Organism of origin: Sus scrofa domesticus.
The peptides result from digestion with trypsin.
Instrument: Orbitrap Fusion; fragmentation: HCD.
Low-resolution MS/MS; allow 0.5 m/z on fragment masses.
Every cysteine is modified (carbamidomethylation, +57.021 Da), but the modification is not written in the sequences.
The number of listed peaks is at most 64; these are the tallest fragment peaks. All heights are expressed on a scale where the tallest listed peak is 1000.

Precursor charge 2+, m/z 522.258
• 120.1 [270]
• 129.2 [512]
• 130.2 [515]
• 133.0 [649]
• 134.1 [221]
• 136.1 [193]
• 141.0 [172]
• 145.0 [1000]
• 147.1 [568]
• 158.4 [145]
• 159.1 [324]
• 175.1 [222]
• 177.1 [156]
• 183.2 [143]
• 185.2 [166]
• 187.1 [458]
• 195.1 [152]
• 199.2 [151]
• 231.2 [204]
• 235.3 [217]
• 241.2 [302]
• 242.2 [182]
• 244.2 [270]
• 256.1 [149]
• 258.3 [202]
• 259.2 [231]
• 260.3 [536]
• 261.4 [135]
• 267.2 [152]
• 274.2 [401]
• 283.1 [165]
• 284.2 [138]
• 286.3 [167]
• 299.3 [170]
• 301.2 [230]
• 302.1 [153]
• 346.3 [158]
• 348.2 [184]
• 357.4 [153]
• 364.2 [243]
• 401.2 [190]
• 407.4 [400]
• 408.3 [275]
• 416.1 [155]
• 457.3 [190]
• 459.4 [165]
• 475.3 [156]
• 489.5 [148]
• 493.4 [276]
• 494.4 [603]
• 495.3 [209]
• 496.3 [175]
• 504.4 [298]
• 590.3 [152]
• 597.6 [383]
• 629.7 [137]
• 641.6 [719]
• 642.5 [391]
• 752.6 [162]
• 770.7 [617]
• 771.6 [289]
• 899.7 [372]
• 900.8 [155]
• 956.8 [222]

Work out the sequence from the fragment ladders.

Given a precursor m/z of 522.258 and a charge of 2+, the neutral mass equals 1042.501 Da.

The y-ion series, read from the C-terminus, with a start of 19.018 (water plus a proton):
y1 147.1: +128.1 = K/Q
y2 260.3: +113.2 = L/I
y3 407.4: +147.1 = F
y4 494.4: +87.0 = S
y5 641.6: +147.2 = F
y6 770.7: +129.1 = E
y7 899.7: +129.0 = E
MH+ minus the last y ion: 143.8 = a gap that could be G + S

Start at 1.007 (a proton) and follow the b series from the N-terminus:
b2 145.0: +144.0 = a gap that could be G + S
b3 274.2: +129.2 = E

What the steps support is <144.0>EEFSFL(K/Q); they leave the rest open. L = Leu or Ile.

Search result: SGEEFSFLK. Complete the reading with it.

144.0 = SG (calculated 144.053)
The whole peptide comes to 1042.497 Da, against 1042.501 measured.

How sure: firm, 99%
Annotation:
* 145.0 = b2
* 641.6 = y5
* 770.7 = y6
* 494.4 = y4
* 147.1 = y1
* 260.3 = y2
* 129.2 = y1-H2O
* 274.2 = b3
* 407.4 = y3
* 642.5 = y5 13C
* 899.7 = y7
* 771.6 = y6 13C
* 120.1 = immonium F
* 495.3 = y4 13C
* 900.8 = y7 13C
* 256.1 = b3-H2O